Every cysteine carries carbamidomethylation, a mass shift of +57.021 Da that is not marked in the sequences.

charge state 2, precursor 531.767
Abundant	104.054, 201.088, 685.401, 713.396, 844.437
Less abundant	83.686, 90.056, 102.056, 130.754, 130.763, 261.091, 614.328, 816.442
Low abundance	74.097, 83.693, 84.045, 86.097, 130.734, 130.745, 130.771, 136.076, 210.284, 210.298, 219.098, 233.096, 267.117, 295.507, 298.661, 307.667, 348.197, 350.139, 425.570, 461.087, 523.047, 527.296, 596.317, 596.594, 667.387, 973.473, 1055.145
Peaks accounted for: {"713.40": "b6", "844.44": "b7", "201.09": "y2-18", "104.05": "imm(M)", "685.40": "a6", "614.33": "b5", "816.44": "a7", "261.09": "internal ME", "102.06": "imm(E)", "90.06": "y1", "84.05": "imm(E-18)", "596.32": "b5-18", "219.10": "y2", "298.66": "b5-18(2+)", "973.47": "b8", "527.30": "b4", "307.67": "b5(2+)", "233.10": "internal ME-28", "348.20": "b6-18(2+)", "350.14": "y3", "86.10": "imm(L/I)"}
Candidate sequences:
* RLQESVMEA (prob. 99%)
Elemental formula: C43H75N13O16S
Theoretical neutral mass: 1061.5175 Da
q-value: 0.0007
Organism: Homo sapiens
Residues the ladder does not order: R1-E4

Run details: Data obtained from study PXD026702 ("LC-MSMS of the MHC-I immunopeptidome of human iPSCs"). Sample species: Homo sapiens. Recorded for this sample: strain: hiPSC22; material: cells; treatment: interferon gamma; dose: 40 ng/mL; time: 72 hours; extract: MHC class I immunoprecipitation (W6/32). Which protease was used? None; the peptides were measured undigested. MS/MS acquired on Q Exactive HF.